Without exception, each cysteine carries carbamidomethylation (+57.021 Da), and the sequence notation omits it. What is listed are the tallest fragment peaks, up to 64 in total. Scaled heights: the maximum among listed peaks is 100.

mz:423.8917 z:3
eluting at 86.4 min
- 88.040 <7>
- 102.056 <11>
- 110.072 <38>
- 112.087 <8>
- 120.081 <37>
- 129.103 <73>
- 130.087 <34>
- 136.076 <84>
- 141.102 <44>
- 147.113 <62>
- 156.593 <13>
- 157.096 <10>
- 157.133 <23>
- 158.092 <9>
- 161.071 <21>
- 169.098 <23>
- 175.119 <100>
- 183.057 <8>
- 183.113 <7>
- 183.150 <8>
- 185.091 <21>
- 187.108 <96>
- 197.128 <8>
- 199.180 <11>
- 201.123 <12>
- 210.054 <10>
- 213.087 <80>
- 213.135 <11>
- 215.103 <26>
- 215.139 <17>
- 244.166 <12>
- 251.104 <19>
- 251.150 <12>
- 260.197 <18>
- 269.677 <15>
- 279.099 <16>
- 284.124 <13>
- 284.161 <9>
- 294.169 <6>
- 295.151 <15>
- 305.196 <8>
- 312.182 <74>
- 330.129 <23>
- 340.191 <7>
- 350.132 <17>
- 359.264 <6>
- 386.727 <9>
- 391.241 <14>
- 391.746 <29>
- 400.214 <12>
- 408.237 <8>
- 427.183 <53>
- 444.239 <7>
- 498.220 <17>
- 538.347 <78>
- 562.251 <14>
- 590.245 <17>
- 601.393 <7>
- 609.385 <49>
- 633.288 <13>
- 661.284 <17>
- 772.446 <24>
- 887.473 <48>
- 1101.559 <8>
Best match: APDVDYALLHR
Conf.: 99%
PTMs: none
Formula: C57H88N16O17
Precursor error: +1.5 ppm
Matched intensity: 70%
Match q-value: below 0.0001
Taxon: Caenorhabditis elegans
Order not fixed by the main ion series: none
Fragment annotation:
- 88.040 <7> D immonium
- 102.056 <11> unknown
- 110.072 <38> H immonium
- 112.087 <8> R-NH3 immonium
- 120.081 <37> unknown
- 129.103 <73> unknown
- 130.087 <34> unknown
- 136.076 <84> Y immonium
- 141.102 <44> a2+
- 147.113 <62> unknown
- 156.593 <13> y2++
- 157.096 <10> unknown
- 157.133 <23> unknown
- 158.092 <9> y1-NH3+
- 161.071 <21> unknown
- 169.098 <23> b2+
- 175.119 <100> y1+
- 183.057 <8> unknown
- 183.113 <7> unknown
- 183.150 <8> unknown
- 185.091 <21> internal PD-CO
- 187.108 <96> internal DV-CO
- 197.128 <8> unknown
- 199.180 <11> unknown
- 201.123 <12> unknown
- 210.054 <10> unknown
- 213.087 <80> internal PD
- 213.135 <11> y3++
- 215.103 <26> internal DV
- 215.139 <17> unknown
- 244.166 <12> unknown
- 251.104 <19> internal DY-CO
- 251.150 <12> internal LH
- 260.197 <18> unknown
- 269.677 <15> y4++
- 279.099 <16> internal DY
- 284.124 <13> b3+
- 284.161 <9> unknown
- 294.169 <6> y2-H2O+
- 295.151 <15> y2-NH3+
- 305.196 <8> y5++
- 312.182 <74> y2+
- 330.129 <23> internal DVD
- 340.191 <7> unknown
- 350.132 <17> internal DYA
- 359.264 <6> unknown
- 386.727 <9> y6++
- 391.241 <14> unknown
- 391.746 <29> unknown
- 400.214 <12> y10+++
- 408.237 <8> y3-NH3+
- 427.183 <53> internal PDVD
- 444.239 <7> y7++
- 498.220 <17> b5+
- 538.347 <78> y4+
- 562.251 <14> unknown
- 590.245 <17> internal PDVDY
- 601.393 <7> unknown
- 609.385 <49> y5+
- 633.288 <13> a6+
- 661.284 <17> b6+
- 772.446 <24> y6+
- 887.473 <48> y7+
- 1101.559 <8> unknown

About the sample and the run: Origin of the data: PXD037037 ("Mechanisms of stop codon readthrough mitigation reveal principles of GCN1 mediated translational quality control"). The study's record names Caenorhabditis elegans and Homo sapiens. Protease: trypsin. Instrument: Q Exactive HF, HCD.